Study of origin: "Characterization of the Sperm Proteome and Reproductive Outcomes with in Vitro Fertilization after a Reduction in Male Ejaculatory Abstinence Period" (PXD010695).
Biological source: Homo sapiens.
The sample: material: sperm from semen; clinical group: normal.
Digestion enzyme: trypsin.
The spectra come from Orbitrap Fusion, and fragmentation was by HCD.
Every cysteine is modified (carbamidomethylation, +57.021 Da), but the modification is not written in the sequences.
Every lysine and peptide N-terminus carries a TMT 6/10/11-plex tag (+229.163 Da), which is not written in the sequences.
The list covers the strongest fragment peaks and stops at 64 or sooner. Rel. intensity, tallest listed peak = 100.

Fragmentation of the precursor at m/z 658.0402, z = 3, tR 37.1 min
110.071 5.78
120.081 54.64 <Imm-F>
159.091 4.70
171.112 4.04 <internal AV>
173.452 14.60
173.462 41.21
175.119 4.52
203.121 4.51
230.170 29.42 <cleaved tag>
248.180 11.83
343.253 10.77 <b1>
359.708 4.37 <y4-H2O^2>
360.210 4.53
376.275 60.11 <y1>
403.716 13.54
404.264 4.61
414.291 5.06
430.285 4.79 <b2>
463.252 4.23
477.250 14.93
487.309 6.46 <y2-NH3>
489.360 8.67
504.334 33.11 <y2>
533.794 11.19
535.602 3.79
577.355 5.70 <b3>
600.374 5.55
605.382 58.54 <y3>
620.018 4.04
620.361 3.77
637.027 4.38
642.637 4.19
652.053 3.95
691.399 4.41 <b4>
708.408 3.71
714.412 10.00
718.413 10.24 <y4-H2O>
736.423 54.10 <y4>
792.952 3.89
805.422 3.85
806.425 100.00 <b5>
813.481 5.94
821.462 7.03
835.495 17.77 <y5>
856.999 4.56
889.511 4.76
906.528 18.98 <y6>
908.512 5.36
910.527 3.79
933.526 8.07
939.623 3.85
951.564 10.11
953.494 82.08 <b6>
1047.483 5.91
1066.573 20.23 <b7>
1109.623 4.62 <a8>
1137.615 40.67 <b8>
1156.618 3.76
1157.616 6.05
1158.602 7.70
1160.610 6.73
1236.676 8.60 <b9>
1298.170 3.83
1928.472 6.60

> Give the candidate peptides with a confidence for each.
ISFNDFLAVMTQK - 99%

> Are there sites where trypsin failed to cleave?
No missed cleavages.